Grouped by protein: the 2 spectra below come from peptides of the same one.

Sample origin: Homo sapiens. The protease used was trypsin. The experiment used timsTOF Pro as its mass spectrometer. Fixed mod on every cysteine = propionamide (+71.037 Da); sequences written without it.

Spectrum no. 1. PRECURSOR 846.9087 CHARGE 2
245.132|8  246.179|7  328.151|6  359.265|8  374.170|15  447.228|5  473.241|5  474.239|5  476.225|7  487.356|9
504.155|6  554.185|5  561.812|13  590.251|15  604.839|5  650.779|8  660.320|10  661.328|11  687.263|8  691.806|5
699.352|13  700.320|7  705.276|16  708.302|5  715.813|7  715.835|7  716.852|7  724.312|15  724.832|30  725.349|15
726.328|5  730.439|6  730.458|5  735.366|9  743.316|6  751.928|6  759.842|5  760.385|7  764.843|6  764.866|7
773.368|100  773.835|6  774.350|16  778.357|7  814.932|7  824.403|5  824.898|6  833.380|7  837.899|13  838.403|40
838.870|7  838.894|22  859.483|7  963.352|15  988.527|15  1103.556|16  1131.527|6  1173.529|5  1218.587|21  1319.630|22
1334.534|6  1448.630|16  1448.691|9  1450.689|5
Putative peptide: FPETDDEEENKLVK
ID confidence: 99%
Peak labels: 245.132 = b2, 246.179 = y2, 328.151 = internal-PET, 359.265 = y3, 374.170 = b3, 487.356 = y4, 590.251 = b5, 660.320 = y11++, 687.263 = b6-H2O, 705.276 = b6, 715.813 = b12-NH3++, 715.835 = y12-H2O++, 724.312 = b12++, 724.832 = y12++, 730.439 = y6, 764.843 = b13-H2O++, 773.368 = y13++, 773.835 = b13++, 837.899 = precursor-H2O++, 838.403 = precursor-NH3++, 859.483 = y7, 963.352 = b8, 988.527 = y8, 1103.556 = y9, 1218.587 = y10, 1319.630 = y11, 1334.534 = b11, 1448.691 = y12

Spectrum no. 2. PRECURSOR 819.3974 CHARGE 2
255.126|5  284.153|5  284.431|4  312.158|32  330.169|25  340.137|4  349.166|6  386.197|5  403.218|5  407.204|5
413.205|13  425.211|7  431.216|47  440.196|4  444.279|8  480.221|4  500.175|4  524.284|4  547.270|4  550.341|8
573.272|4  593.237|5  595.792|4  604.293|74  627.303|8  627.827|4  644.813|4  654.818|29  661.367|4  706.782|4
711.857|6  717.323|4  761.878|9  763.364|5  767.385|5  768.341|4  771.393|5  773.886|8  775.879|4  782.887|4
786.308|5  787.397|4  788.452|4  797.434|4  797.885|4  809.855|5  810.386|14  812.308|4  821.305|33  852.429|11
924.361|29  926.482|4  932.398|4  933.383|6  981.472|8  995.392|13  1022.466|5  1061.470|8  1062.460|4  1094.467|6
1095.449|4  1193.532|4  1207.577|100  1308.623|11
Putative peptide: DTLTPEECQQFKK
ID confidence: 99%
Peak labels: 312.158 = b3-H2O, 330.169 = b3, 403.218 = a4, 413.205 = b4-H2O, 431.216 = b4, 550.341 = y4, 604.293 = y9++, 654.818 = y10++, 661.367 = y5-NH3, 761.878 = y12++, 768.341 = b7-H2O, 786.308 = internal-PEECQQ, 810.386 = precursor-H2O++, 852.429 = y6, 981.472 = y7, 1207.577 = y9, 1308.623 = y10

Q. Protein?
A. Septin-7 (SEPTIN7, Q16181).

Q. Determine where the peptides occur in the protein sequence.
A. DTLTPEECQQFKK (197-209), FPETDDEEENKLVK (225-238).

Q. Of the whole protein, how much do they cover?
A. Together they cover 27 out of 437 residues (6%).